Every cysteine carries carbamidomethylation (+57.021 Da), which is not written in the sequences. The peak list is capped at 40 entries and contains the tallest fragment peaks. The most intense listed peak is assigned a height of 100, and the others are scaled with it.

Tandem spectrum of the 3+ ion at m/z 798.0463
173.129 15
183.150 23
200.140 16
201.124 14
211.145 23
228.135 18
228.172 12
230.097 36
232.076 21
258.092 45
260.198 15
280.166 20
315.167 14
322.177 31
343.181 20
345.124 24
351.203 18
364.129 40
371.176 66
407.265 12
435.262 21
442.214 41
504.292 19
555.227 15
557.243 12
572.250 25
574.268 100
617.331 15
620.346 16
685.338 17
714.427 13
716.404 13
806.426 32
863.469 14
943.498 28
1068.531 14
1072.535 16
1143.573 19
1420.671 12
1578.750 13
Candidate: PCSLNIESANYAEHWCSLLK
Match confidence: confident, 99%
Modified residues: only the fixed ones
Explained intensity: 32%
Cleavages seen: 11 of 19
Species: Homo sapiens
Observed mass: 2391.117 Da
Peak identities:
  260.198 y2
  620.346 y5
  806.426 y6
  1072.535 y8
  1143.573 y9
  1420.671 y11
  1578.750 y13
  258.092 b2
  345.124 b3
  572.250 b5
  685.338 b6
  555.227 b5-17
  230.097 a2
  315.167 SLN internal

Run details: The sample derives from Homo sapiens. MS/MS fragmentation: HCD.